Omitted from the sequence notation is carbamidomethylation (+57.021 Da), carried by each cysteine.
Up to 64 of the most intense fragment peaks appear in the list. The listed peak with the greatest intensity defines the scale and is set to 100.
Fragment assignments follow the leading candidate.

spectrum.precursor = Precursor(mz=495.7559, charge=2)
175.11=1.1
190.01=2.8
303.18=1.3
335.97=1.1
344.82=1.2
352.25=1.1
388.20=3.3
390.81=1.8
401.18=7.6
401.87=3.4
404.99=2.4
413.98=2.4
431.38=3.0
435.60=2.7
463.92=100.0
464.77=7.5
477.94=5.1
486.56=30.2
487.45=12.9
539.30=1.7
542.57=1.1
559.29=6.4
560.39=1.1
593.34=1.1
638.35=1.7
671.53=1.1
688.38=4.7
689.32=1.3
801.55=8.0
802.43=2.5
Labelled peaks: 431.38 y_3 +QKR, 559.29 y_4 +Q, 801.55 y_6 +IE, 401.18 y_6²⁺, 190.01 b_1 +(+42.01)-M(+15.99), 486.56 prec-H2O²⁺, 802.43 y_6 iso1
Putative peptide: (+42.01)-M(+15.99)IEQQKR (very strong)
Theoretical neutral mass: 989.4964 Da
Intensity explained: 27%
Bond coverage: 3 of 6
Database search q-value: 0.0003
Protein: U5 small nuclear ribonucleoprotein 40 kDa protein (SNRNP40, Q96DI7)
Protein positions: 1-7
Neutral mass: 989.497 Da

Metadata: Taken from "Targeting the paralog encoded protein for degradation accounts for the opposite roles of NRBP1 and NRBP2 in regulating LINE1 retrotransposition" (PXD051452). Taxon: Homo sapiens. The sample: strain: MCF-7; material: cells; extract: immunoprecipitate, in-gel trypsin digest. Enzyme: trypsin. The fragment scans are low resolution (about ±0.5 m/z).